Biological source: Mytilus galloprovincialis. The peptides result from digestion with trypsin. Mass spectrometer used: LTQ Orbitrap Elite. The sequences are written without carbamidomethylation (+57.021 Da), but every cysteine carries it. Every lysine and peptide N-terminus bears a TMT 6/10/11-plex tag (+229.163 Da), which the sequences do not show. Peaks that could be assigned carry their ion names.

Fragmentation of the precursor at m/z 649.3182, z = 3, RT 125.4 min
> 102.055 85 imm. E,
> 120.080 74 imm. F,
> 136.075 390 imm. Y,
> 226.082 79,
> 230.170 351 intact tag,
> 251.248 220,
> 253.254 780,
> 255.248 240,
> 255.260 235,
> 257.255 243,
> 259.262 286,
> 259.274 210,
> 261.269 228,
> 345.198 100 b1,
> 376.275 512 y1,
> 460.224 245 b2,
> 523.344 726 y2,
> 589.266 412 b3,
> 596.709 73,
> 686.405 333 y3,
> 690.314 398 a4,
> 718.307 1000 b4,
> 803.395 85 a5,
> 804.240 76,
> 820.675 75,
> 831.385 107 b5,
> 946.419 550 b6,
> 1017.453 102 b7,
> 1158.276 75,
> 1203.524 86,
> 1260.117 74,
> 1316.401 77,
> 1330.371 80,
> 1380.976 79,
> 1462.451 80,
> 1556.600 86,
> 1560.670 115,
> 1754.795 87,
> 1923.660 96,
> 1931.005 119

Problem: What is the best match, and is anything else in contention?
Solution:
1) DDEEIDANEYFK [0.99]